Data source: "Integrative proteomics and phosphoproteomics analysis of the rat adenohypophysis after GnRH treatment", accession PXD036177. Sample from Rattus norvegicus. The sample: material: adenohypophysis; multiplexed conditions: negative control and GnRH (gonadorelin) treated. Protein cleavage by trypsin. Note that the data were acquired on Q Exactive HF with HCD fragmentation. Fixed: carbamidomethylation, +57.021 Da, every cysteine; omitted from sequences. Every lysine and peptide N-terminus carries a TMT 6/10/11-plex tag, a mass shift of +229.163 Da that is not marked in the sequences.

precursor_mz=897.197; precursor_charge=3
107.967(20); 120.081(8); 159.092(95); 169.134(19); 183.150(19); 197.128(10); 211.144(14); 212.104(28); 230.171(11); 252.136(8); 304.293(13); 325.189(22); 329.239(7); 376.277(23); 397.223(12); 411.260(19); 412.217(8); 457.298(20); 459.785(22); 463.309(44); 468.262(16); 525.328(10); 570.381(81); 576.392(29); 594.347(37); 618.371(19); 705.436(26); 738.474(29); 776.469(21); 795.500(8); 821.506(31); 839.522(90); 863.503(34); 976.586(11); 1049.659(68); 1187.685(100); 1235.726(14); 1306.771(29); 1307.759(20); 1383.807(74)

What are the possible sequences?
  NILPATPIWAPVPNLSAELSK	high

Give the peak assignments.
159.092: Imm-W
169.134: internal PV-28
183.150: internal LP-28
197.128: internal PV
211.144: internal LP
212.104: internal PN
230.171: tag ion
325.189: internal PNL
376.277: y1
397.223: internal PIW
412.217: internal PNLS
457.298: b2
463.309: y2
468.262: internal PIWA
570.381: b3
576.392: y3
594.347: y9^2
705.436: y4
738.474: b5
776.469: y5
821.506: b6-18
839.522: b6
863.503: y6
976.586: y7
1049.659: b8
1187.685: y9
1235.726: b9
1306.771: b10
1383.807: y11

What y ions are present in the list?
y1, y2, y3, y4, y5, y6, y7, y9 and y11.

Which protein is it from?
SEC24 homolog B, COPII coat complex component (Sec24b, A0ABK0LR69), residues 548 to 568.